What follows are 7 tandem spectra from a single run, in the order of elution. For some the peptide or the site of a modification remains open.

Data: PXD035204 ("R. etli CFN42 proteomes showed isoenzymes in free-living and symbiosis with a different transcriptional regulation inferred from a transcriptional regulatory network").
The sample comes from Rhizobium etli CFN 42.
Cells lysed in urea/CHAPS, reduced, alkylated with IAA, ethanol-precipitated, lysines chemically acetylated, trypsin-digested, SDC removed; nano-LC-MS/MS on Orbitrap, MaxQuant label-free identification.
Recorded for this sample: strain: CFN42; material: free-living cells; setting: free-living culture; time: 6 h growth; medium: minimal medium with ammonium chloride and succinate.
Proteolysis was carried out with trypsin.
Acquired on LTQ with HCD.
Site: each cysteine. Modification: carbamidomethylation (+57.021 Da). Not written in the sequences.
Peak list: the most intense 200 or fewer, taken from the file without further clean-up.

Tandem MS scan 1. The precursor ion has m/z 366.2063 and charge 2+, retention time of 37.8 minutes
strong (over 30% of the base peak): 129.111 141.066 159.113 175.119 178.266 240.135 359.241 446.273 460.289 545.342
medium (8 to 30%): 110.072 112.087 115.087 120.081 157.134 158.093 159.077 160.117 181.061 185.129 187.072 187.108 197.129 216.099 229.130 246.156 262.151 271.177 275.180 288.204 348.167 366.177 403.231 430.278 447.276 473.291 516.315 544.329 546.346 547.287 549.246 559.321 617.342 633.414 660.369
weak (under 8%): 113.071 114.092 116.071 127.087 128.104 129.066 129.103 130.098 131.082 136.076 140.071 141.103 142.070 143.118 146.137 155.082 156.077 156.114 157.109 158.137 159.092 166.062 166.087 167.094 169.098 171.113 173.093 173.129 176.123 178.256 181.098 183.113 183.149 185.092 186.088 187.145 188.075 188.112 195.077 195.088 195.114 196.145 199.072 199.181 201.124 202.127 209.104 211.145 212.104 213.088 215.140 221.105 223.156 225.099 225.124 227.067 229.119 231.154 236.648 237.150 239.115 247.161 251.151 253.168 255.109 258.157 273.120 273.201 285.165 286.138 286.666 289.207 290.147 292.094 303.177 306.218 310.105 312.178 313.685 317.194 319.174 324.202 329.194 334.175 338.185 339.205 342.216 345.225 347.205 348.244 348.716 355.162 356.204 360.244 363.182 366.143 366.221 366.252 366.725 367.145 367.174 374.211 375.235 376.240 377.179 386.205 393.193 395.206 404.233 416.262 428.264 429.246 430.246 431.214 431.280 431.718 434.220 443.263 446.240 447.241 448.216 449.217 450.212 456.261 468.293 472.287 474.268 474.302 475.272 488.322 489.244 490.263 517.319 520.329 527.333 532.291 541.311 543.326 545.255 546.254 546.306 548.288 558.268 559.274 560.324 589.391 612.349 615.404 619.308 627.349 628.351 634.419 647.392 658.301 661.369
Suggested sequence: ADVSAIR
Confidence: very likely, 95%
Molecular formula: C30H54N10O11
Residues the ladder does not order: none
Interpreted peaks: y1 +R 175.119; y2 +I 288.204; y3 +A 359.241; y4 +S 446.273; y5 +V 545.342; y6 +D 660.369; b2 +AD 187.072; b3 +V 286.138; y1-H2O 157.109; y1-NH3 158.093; y2-NH3 271.177; y3-NH3 342.216; y4-H2O 428.264; y4-NH3 429.246; y5-H2O 527.333; b4-H2O 355.162; a2 159.077; immonium R-NH3 112.087; y1 isotope 176.123; b2 isotope 188.075; y2 isotope 289.207; y3 isotope 360.244; y4-NH3 isotope 430.246; y4 isotope 447.276; y5 isotope 546.346; y6 isotope 661.369

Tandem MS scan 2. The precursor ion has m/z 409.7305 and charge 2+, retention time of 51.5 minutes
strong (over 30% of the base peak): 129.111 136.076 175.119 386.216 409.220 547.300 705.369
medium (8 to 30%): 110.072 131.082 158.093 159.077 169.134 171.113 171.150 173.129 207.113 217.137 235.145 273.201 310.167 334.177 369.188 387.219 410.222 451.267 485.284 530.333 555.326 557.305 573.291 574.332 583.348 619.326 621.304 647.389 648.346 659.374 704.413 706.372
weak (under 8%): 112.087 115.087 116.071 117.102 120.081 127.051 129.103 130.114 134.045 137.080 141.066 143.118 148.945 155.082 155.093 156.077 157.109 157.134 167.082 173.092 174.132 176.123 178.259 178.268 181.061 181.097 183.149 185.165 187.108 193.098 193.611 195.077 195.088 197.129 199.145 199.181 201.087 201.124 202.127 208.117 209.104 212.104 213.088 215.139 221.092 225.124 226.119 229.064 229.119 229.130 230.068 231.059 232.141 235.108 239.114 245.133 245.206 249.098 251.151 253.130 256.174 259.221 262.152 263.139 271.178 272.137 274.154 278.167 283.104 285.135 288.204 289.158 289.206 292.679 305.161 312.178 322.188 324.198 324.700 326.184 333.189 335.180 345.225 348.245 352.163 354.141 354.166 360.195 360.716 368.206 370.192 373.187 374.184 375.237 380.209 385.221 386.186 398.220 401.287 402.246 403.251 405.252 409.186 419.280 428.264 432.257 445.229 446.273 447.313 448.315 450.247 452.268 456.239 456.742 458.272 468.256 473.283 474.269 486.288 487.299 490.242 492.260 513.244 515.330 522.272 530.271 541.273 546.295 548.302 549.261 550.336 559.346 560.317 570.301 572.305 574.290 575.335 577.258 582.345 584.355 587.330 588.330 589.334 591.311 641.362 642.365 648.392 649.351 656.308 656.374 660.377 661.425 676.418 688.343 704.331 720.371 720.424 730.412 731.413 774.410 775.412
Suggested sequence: LGYVPNR
Confidence: near certain, 98%
Molecular formula: C37H59N11O10
Residues the ladder does not order: P5-N6
Interpreted peaks: y1 +R 175.119; y3 +PN 386.216; y4 +V 485.284; y5 +Y 648.346; y6 +G 705.369; b2 +LG 171.113; b3 +Y 334.177; y1-H2O 157.109; y1-NH3 158.093; y2-NH3 272.137; y3-H2O 368.206; y3-NH3 369.188; y4-NH3 468.256; y6-NH3 688.343; a2 143.118; internal YVP 360.195; immonium R-NH3 112.087; immonium Y 136.076; immonium Y isotope 137.080; y1 isotope 176.123; b3 isotope 335.180; y3-NH3 isotope 370.192; y3 isotope 387.219; y4 isotope 486.288; y5 isotope 649.351; y6 isotope 706.372

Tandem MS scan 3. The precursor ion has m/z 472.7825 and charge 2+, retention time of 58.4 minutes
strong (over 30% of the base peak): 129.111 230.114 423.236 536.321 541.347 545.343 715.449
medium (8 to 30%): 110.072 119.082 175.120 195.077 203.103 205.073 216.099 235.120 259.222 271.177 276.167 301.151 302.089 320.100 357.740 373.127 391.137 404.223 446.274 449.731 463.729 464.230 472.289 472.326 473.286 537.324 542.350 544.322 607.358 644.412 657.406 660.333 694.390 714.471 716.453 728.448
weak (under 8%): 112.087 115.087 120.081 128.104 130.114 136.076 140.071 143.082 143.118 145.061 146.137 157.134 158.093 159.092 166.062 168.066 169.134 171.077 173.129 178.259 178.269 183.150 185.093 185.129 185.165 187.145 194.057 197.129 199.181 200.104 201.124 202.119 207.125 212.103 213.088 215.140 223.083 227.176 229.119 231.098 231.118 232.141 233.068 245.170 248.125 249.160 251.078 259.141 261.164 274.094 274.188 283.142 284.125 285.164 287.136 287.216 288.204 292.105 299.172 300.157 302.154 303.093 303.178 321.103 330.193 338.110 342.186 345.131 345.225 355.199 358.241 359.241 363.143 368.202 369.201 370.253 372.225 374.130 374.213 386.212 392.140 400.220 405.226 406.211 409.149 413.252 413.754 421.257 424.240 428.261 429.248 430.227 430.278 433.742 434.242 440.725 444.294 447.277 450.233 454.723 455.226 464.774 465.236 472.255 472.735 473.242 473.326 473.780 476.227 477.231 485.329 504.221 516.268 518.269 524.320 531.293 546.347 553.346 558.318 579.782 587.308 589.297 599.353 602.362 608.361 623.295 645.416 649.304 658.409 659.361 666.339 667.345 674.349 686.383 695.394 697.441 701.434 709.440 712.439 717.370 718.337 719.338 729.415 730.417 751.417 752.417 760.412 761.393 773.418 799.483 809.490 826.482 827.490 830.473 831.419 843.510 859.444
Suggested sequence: TQAVVSALR
Confidence: near certain, 99%
Molecular formula: C40H73N13O13
Residues the ladder does not order: none
Interpreted peaks: y1 +R 175.120; y2 +L 288.204; y3 +A 359.241; y4 +S 446.274; y5 +V 545.343; y6 +V 644.412; y7 +A 715.449; y8 +Q 843.510; b2 +TQ 230.114; b3 +A 301.151; b4 +V 400.220; y1-NH3 158.093; y2-NH3 271.177; y4-H2O 428.261; y4-NH3 429.248; y7-H2O 697.441; y8-NH3 826.482; y8-H2O 2+ 413.252; b2-H2O 212.103; b2-NH3 213.088; b3-H2O 283.142; b3-NH3 284.125; a2 202.119; a4 372.225; internal QAV 299.172; immonium R-NH3 112.087; b2 isotope 231.118; b3 isotope 302.154; y8-H2O 2+ isotope 413.754; y4 isotope 447.277; y5 isotope 546.347; y6 isotope 645.416; y7 isotope 716.453; y8-NH3 isotope 827.490

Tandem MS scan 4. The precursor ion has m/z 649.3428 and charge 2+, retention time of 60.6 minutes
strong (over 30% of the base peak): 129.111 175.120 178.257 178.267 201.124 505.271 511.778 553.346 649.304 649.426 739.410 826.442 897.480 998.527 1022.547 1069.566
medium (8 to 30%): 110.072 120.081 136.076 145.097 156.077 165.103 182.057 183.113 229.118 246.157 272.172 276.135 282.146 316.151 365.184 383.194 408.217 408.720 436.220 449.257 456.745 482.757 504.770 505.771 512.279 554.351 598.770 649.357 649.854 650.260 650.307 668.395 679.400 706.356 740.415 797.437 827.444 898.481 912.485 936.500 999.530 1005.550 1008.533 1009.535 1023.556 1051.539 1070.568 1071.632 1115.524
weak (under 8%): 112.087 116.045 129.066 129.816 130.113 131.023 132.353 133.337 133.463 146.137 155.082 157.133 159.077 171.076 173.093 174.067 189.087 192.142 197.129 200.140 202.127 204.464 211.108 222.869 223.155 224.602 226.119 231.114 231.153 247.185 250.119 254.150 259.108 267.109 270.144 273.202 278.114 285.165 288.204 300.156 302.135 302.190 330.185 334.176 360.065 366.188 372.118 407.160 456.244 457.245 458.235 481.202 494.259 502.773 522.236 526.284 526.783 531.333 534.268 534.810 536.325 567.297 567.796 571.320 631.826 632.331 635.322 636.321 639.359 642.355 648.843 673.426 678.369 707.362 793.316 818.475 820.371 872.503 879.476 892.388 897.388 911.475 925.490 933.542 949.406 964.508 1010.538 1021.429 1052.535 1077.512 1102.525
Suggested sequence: EVATASGEPPIAR
Confidence: near certain, 98%
Molecular formula: C55H92N16O20
Residues the ladder does not order: E1-V2, G7-E8, P9-I11
Interpreted peaks: y1 +R 175.120; y2 +A 246.157; y5 +PPI 553.346; y7 +GE 739.410; y8 +S 826.442; y9 +A 897.480; y10 +T 998.527; y11 +A 1069.566; b2 +EV 229.118; b3 +A 300.156; y5-NH3 536.325; y9-H2O 879.476; y11-H2O 2+ 526.284; b2-H2O 211.108; b3-H2O 282.146; b4-H2O 383.194; a2 201.124; immonium R-NH3 112.087; a2 isotope 202.127; y11-H2O 2+ isotope 526.783; y5 isotope 554.351; y7 isotope 740.415; y8 isotope 827.444; y9 isotope 898.481; y10 isotope 999.530; y11 isotope 1070.568

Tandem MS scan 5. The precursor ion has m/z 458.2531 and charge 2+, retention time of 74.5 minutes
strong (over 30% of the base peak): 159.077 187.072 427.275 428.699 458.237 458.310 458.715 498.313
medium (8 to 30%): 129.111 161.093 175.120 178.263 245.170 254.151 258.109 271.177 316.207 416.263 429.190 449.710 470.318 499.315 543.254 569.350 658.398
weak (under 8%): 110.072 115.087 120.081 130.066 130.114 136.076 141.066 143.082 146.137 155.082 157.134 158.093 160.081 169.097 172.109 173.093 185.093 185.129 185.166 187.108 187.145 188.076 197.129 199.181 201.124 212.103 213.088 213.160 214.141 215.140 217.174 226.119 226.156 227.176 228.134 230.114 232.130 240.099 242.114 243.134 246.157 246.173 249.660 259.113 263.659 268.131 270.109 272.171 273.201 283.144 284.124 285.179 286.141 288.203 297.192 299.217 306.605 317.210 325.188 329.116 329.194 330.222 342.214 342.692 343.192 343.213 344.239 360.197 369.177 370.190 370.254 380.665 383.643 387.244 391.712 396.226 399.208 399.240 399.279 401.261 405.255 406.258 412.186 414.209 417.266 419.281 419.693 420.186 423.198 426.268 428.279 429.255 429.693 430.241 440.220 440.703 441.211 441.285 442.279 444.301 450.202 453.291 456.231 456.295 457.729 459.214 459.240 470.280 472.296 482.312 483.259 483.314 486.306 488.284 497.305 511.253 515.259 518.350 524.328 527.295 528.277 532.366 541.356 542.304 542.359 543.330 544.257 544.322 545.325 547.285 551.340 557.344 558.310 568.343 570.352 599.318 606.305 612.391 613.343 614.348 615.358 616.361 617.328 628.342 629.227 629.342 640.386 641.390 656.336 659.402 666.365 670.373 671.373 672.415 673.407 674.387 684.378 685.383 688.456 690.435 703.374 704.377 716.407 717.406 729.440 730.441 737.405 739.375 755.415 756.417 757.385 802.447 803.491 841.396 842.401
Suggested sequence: no reliable match

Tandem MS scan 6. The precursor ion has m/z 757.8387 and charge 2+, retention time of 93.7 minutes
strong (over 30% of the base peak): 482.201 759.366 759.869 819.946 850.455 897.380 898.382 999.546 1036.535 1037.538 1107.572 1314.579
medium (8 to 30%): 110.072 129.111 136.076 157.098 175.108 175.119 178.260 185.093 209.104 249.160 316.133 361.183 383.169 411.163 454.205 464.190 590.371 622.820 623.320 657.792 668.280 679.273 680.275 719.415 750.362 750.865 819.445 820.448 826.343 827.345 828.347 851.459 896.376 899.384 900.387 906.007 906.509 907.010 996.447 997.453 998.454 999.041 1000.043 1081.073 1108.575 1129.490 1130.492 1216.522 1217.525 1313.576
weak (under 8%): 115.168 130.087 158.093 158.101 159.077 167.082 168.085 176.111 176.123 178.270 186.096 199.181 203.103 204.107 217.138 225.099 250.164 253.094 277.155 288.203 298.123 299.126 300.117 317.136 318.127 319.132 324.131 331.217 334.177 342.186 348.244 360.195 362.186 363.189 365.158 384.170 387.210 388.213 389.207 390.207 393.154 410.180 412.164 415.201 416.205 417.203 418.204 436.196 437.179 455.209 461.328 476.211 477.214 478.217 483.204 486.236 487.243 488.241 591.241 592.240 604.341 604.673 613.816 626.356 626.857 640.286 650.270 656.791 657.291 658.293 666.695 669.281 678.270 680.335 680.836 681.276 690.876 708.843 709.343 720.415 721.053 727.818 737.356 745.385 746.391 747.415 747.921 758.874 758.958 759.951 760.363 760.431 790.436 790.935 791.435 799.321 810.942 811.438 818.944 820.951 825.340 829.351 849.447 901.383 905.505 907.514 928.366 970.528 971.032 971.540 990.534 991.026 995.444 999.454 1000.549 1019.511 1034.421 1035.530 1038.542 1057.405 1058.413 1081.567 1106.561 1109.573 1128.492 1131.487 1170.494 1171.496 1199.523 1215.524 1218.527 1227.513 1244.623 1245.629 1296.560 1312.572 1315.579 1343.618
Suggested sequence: unknown
Some peaks fit a peptide that may have been co-isolated: TTPSMVAFSDDGER [z=2] - y1 175.119; b2 203.103; y3 361.183; y4 476.211; y5 591.241; y6 678.270; y7 825.340; y8 896.376; y9 995.444

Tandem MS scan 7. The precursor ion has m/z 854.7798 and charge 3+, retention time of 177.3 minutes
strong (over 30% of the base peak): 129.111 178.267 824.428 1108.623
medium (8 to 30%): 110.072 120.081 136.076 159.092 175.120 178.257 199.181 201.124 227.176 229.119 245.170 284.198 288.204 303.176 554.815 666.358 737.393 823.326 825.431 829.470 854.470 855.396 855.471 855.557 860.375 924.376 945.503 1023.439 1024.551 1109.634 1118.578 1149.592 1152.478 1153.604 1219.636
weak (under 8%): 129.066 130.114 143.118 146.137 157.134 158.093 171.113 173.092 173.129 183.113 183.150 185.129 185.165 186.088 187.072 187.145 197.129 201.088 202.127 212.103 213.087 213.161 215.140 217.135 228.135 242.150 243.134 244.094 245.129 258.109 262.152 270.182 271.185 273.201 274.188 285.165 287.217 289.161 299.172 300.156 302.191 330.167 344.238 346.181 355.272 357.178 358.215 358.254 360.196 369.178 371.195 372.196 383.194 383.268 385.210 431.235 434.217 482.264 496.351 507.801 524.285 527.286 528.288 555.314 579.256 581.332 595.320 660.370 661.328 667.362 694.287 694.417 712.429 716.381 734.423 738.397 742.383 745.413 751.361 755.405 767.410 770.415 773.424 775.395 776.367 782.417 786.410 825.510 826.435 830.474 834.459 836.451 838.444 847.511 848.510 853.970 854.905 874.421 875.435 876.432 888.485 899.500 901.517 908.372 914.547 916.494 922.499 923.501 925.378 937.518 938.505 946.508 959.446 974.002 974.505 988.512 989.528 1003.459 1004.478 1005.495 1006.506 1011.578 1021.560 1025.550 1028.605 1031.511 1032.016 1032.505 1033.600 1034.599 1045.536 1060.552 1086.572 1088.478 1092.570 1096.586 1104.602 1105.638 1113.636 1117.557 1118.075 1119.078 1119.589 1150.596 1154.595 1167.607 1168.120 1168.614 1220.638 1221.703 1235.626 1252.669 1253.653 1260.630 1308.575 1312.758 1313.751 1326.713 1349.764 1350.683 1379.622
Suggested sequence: no reliable match